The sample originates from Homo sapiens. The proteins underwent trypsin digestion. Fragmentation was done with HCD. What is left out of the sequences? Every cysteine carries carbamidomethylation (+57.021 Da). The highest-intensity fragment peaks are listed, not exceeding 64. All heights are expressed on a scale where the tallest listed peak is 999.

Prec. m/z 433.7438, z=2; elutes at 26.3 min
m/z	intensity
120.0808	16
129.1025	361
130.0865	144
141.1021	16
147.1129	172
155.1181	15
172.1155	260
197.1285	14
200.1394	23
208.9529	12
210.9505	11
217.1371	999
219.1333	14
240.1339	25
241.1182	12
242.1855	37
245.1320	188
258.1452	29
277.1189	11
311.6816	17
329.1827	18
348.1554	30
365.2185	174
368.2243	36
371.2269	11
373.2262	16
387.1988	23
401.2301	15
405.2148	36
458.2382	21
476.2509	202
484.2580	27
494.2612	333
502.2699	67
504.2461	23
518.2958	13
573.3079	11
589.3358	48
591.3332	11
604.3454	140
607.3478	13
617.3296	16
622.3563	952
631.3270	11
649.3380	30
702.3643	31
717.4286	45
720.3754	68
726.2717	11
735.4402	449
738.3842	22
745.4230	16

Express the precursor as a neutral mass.
It comes to 865.473 Da, via (m/z − 1.00728) × 2.

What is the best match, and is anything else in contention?
MLKEFAK [99%]

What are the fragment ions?
120.0808 = Imm-F; 129.1025 = y1-H2O; 130.0865 = y1-NH3; 147.1129 = y1; 200.1394 = y2-H2O; 217.1371 = a2; 240.1339 = internal KE-H2O; 242.1855 = internal LK; 245.1320 = b2; 258.1452 = internal KE; 277.1189 = internal EF; 311.6816 = y5^2; 348.1554 = internal EFA; 365.2185 = y3; 368.2243 = y6^2; 371.2269 = internal LKE; 373.2262 = b3; 405.2148 = internal KEF; 476.2509 = y4-H2O; 484.2580 = b4-H2O; 494.2612 = y4; 502.2699 = b4; 518.2958 = internal LKEF; 604.3454 = y5-H2O; 622.3563 = y5; 631.3270 = b5-H2O; 649.3380 = b5; 702.3643 = b6-H2O; 717.4286 = y6-H2O; 720.3754 = b6; 735.4402 = y6

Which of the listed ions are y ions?
y1, y3, y4, y5 and y6.

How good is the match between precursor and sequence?
Computed m/z 433.7439, giving -0.1 ppm error.

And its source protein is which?
Ropporin-1A (ROPN1, Q9HAT0), residues 17 to 23; the same sequence is also encoded elsewhere (other genes: 1).

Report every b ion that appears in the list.
b2, b3, b4, b5 and b6.